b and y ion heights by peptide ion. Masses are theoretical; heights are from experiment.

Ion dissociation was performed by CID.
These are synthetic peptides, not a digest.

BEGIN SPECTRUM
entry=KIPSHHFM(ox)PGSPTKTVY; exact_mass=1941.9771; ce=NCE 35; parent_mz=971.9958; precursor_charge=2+
M/Z	I(rel)	Ion
510.292	17	y4
563.330	34	b5
690.834	17	y12^2
700.389	34	b6
708.393	102	y6
717.353	34	b13^2
759.364	34	y13^2
781.401	153	b14^2
831.925	51	b15^2
847.457	51	b7
851.406	1000	y15^2
881.459	661	b16^2
907.948	153	y16^2
949.499	254	y9
994.493	153	b8
1096.534	51	y10
1148.567	17	b10
1235.599	68	b11
1243.603	51	y11
1380.662	68	y12
1701.805	34	y15
END SPECTRUM

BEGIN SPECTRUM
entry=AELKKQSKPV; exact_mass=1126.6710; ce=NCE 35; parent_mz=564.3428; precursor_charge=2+
M/Z	I(rel)	Ion
201.087	80	b2
215.139	600	y2
314.171	30	b3
343.234	50	y3
343.713	40	y6^2
407.761	60	y7^2
430.266	40	y4
442.266	40	b4
457.277	260	b8^2
464.303	1000	y8^2
505.803	400	b9^2
528.824	30	y9^2
558.325	60	y5
570.361	60	b5
686.420	240	y6
698.420	70	b6
785.452	150	b7
814.515	80	y7
913.547	820	b8
927.599	50	y8
END SPECTRUM

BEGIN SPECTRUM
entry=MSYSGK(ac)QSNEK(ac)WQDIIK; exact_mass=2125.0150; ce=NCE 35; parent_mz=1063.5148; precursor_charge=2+
M/Z	I(rel)	Ion
373.281	60	y3
382.143	10	b3
469.175	30	b4
488.308	220	y4
526.197	20	b5
616.366	250	y5
651.838	10	y10^2
662.796	20	b11^2
696.302	130	b6
755.835	50	b12^2
800.920	80	y12^2
802.446	700	y6
819.865	10	b13^2
824.361	160	b7
829.431	100	y13^2
872.947	280	y14^2
877.378	100	b14^2
911.393	120	b8
933.920	70	b15^2
954.479	450	y15^2
972.551	450	y7
990.462	90	b16^2
997.995	110	y16^2
1025.436	150	b9
1101.594	200	y8
1154.478	150	b10
1215.637	380	y9
1302.669	1000	y10
1324.584	220	b11
1430.727	430	y11
1510.663	140	b12
1600.833	40	y12
1638.722	150	b13
1657.854	130	y13
1744.886	50	y14
1753.749	90	b14
1866.833	100	b15
1907.950	10	y15
1979.917	60	b16
END SPECTRUM

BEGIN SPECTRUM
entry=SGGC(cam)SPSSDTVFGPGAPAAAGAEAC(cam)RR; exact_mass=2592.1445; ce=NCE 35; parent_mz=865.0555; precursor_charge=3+
M/Z	I(rel)	Ion
362.113	20	b4
410.198	10	y7^2
445.717	10	y8^2
449.145	30	b5
481.235	10	y9^2
565.280	190	y11^2
600.799	30	y12^2
629.309	20	y13^2
677.836	160	y14^2
706.347	380	y15^2
720.262	10	b8
762.368	10	y6
779.881	500	y16^2
819.389	20	y7
829.415	240	y17^2
835.289	40	b9
879.939	140	y18^2
936.336	20	b10
937.452	130	y19^2
980.968	110	y20^2
1024.484	70	y21^2
1035.405	60	b11
1073.011	1000	y22^2
1116.527	370	y23^2
1182.473	50	b12
1196.542	10	y24^2
1239.495	20	b13
1464.606	30	b16
END SPECTRUM

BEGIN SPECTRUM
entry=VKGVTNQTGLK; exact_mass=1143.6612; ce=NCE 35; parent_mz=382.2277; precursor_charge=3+
M/Z	I(rel)	Ion
130.602	50	y2^2
147.113	100	y1
228.171	250	b2
243.158	150	b5^2
273.666	100	y5^2
285.192	50	b3
300.179	300	b6^2
317.218	600	y3
330.687	300	y6^2
364.208	700	b7^2
414.732	200	b8^2
418.266	1000	y4
443.243	100	b9^2
459.256	600	y9^2
485.308	200	b5
499.785	100	b10^2
523.304	650	y10^2
546.325	500	y5
599.351	100	b6
660.367	150	y6
END SPECTRUM

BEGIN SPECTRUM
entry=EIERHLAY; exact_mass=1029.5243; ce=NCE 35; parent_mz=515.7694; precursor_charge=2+
M/Z	I(rel)	Ion
182.081	140	y1
253.118	130	y2
333.172	50	b5^2
366.202	30	y3
372.177	10	b3
389.714	350	b6^2
425.233	1000	b7^2
451.248	40	y7^2
503.261	40	y4
528.278	30	b4
659.362	60	y5
665.337	160	b5
778.421	170	b6
849.458	160	b7
END SPECTRUM

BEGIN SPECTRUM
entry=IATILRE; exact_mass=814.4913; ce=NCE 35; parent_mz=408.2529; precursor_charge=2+
M/Z	I(rel)	Ion
185.128	70	b2
286.176	20	b3
304.162	10	y2
316.192	20	y5^2
399.260	1000	b4
417.246	50	y3
530.330	30	y4
631.377	200	y5
668.445	30	b6
702.414	20	y6
END SPECTRUM

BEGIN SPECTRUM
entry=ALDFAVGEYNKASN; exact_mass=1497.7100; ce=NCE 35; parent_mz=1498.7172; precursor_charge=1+
M/Z	I(rel)	Ion
533.268	30	y5
617.329	50	b6
674.351	40	b7
696.331	100	y6
803.393	80	b8
825.374	40	y7
882.395	250	y8
966.457	190	b9
981.464	190	y9
1052.501	40	y10
1080.500	230	b10
1199.569	490	y11
1208.595	150	b11
1279.632	1000	b12
1314.596	180	y12
1366.664	590	b13
END SPECTRUM